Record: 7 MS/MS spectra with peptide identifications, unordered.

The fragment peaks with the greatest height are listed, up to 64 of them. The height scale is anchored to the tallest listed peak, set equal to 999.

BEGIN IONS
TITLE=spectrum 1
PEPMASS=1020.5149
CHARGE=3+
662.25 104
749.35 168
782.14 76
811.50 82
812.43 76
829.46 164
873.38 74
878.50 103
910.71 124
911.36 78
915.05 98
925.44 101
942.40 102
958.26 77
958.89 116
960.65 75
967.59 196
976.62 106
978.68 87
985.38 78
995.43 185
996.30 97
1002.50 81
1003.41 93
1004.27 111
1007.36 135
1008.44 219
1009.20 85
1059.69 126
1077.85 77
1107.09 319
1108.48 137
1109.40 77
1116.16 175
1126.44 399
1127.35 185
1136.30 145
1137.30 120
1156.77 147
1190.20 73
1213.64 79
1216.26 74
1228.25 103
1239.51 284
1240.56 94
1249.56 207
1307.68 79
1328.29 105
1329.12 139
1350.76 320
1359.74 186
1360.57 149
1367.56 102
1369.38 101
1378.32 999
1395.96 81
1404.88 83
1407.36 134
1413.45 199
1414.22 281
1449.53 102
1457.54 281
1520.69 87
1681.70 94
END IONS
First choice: NNLSAETVLALLQTAAAEIEEESEEVASK (prob. 99%)
Modifications: none
Fragment ions: y6 662.25, y7 749.35, y8 878.50, y9 1007.36, y10 1136.30, y11 1249.56, y13 1449.53, y14 1520.69, y17^2 910.71, y18^2 967.59, y20^2 1059.69, y21^2 1116.16, y23^2 1216.26, y26^2 1359.74, b8 829.46, b9 942.40, b11 1126.44, b12 1239.51, b13 1367.56, b17 1681.70, b27^2 1413.45, b28^2 1457.54, y18-H2O^2 958.26, y21-H2O^2 1107.09, b9-NH3 925.44, b10-H2O 995.43, b11-H2O 1108.48, a10 985.38, y26-H2O^2 or b13-NH3 1350.76, b26^2 or y12 1378.32, b10-H2O 13C 996.30, b11 13C 1127.35, y10 13C 1137.30, b12 13C 1240.56

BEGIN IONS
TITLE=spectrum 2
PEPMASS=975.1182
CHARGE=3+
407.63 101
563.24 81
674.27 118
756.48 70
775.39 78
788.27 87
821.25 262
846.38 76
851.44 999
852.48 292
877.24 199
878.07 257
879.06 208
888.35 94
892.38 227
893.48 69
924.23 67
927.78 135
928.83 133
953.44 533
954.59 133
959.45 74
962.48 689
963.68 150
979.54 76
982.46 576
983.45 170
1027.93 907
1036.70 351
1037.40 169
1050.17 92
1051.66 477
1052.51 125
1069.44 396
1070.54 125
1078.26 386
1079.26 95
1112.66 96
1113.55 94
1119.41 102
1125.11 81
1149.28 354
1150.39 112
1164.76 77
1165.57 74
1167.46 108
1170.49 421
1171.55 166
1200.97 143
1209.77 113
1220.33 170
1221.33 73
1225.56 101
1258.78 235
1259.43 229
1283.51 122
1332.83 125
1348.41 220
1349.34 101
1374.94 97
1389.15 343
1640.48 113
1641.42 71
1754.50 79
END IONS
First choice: VDVDEC[Methylthio]EEIAAQYEITSMPTFVFLK (prob. 90%)
Modifications: methylthio (MMTS) blocking on C6
Fragment ions: y7 851.44, y8 982.46, y9 1069.44, y10 1170.49, y11 1283.51, y13^2 788.27, y15^2 888.35, b9 1078.26, b10 1149.28, b11 1220.33, b12 1348.41, b13^2 756.48, b14 1640.48, b14^2 821.25, b15^2 877.24, b16^2 927.78, b18^2 1036.70, b21^2 1209.77, b22^2 1258.78, b23^2 1332.83, b24^2 1389.15, b17-H2O^2 962.48, b18-H2O^2 1027.93, y8 13C 983.45, y9 13C 1070.54, b9 13C 1079.26, b10 13C 1150.39, y10 13C 1171.55, b11 13C 1221.33, b12 13C 1349.34, b14 13C 1641.42

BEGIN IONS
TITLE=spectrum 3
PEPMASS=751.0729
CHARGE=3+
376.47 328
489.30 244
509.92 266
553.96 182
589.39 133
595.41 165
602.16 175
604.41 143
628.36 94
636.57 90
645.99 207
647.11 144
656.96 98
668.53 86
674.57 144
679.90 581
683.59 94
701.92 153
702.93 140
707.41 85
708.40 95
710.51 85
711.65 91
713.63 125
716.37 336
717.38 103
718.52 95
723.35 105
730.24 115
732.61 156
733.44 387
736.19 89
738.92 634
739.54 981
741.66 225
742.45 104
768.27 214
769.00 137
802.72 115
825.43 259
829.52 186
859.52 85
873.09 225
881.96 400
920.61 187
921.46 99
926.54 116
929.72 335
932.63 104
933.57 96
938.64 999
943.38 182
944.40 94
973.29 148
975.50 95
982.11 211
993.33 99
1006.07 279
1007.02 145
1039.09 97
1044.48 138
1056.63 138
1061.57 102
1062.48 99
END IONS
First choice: VLHTESSAPALTTNLNLLSNR (prob. 99%)
Modifications: none
Fragment ions: y3 376.47, y4 489.30, y6 716.37, y7 829.52, y9 1044.48, b11^2 553.96, b12^2 604.41, b17^2 881.96, b18^2 938.64, b19^2 982.11, b20^2 1039.09, y8-NH3 926.54, b18-H2O^2 929.72, b8 or b16^2 825.43, y6 13C 717.38

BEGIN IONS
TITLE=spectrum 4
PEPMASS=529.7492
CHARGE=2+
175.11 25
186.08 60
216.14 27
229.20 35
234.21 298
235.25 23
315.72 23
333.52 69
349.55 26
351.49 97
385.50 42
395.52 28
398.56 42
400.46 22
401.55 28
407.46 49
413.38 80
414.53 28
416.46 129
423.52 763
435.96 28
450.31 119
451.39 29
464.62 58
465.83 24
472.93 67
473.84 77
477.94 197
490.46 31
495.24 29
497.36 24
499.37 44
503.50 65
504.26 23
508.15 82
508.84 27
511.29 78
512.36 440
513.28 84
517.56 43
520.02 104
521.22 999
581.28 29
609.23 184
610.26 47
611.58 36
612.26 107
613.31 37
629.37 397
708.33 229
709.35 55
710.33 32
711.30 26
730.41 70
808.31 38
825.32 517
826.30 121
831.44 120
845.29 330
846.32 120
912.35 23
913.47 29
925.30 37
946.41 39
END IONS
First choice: NVHVMEDSK (prob. 99%)
Modifications: none
Fragment ions: y2 234.21, y4 477.94, y5 609.23, y6 708.33, y7 845.29, y7^2 423.52, b4 450.31, b5 581.28, b7 825.32, b8 912.35, y2-H2O 216.14, b7-NH3 808.31, a2 186.08, precursor-H2O^2 521.22, b4 13C 451.39, y5 13C 610.26, y6 13C 709.35, b7 13C 826.30, y7 13C 846.32

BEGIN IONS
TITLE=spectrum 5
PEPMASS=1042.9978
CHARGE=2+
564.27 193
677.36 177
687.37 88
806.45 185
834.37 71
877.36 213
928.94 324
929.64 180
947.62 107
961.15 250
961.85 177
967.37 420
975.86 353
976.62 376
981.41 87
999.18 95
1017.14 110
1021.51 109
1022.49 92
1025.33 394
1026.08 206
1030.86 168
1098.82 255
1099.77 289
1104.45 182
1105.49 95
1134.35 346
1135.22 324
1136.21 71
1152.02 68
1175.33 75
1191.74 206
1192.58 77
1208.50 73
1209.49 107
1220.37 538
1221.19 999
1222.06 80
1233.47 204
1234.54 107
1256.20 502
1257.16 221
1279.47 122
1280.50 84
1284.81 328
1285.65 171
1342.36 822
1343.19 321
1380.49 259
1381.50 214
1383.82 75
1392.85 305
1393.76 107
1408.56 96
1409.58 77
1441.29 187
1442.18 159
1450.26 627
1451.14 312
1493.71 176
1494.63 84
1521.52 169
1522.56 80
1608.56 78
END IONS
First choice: TEFDVLFENLAELSDNTK (prob. 90%)
Modifications: none
Fragment ions: y5 564.27, y6 677.36, y7 806.45, y8 877.36, y10 1104.45, y11 1233.47, y12 1380.49, y13 1493.71, b8 981.41, b10 1208.50, b11 1279.47, b12 1408.56, b14 1608.56, b6-H2O 687.37, b7-H2O 834.37, y10 13C 1105.49, y11 13C 1234.54, b11 13C 1280.50, y12 13C 1381.50, b12 13C 1409.58, y13 13C 1494.63

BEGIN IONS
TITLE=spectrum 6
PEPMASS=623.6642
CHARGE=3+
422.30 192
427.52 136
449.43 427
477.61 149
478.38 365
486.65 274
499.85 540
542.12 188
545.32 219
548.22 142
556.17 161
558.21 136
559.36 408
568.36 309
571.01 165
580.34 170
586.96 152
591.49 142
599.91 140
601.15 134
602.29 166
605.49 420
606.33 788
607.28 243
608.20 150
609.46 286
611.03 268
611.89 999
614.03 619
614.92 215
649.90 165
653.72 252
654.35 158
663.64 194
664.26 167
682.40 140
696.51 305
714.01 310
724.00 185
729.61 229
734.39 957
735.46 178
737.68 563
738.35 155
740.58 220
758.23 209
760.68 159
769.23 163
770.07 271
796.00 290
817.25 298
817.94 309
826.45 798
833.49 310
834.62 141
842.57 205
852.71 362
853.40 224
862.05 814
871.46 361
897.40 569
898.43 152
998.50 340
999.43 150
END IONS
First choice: GQKLDESLTYQQFLAK (prob. 99%)
Modifications: none
Fragment ions: y4 478.38, y5 606.33, y6 734.39, y7 897.40, y7^2 449.43, y8 998.50, y8^2 499.85, y10^2 599.91, y11^2 664.26, y14^2 842.57, b8 871.46, b9^2 486.65, b10^2 568.36, b12^2 696.51, b14^2 826.45, b15^2 862.05, y5 13C 607.28, y6 13C 735.46, y7 13C 898.43, y8 13C 999.43

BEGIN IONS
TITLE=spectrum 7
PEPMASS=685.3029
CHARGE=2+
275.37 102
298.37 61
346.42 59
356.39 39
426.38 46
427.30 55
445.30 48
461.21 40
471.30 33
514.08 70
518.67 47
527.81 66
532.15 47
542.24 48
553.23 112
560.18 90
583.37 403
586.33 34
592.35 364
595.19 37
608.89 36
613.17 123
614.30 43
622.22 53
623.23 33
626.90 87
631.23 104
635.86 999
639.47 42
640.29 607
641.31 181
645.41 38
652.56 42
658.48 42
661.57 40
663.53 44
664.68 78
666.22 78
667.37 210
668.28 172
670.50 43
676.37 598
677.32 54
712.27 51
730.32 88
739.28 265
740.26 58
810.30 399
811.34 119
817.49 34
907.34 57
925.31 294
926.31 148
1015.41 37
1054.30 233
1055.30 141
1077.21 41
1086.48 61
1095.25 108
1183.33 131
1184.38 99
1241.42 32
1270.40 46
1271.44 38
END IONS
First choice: VSEEDAVSC[Methylthio]EKK (prob. 99%)
Modifications: methylthio (MMTS) blocking on C9
Fragment ions: y4 553.23, y5 640.29, y6 739.28, y7 810.30, y8 925.31, y9 1054.30, y9^2 527.81, y10 1183.33, y10^2 592.35, y11 1270.40, y11^2 635.86, b5 560.18, b6 631.23, b7 730.32, b10 1095.25, y5-H2O 622.22, y8-H2O 907.34, y10-H2O^2 583.37, y11-H2O^2 626.90, b5-H2O 542.24, b6-H2O 613.17, b7-H2O 712.27, a5 532.15, precursor-H2O^2 676.37, b6-H2O 13C 614.30, y5 13C 641.31, y6 13C 740.26, y7 13C 811.34, y8 13C 926.31, y9 13C 1055.30, y10 13C 1184.38, y11 13C 1271.44

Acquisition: The sample was sourced from Bemisia tabaci. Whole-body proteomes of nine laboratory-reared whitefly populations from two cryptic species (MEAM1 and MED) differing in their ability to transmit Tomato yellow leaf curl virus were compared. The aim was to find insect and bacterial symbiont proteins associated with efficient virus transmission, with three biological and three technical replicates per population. Conditions of this sample: material: whole adult insects; medium: cotton seedlings. The enzyme used for digestion was trypsin. The measurements were made on LTQ Orbitrap Velos. The fragment scans are low resolution (about ±0.5 m/z).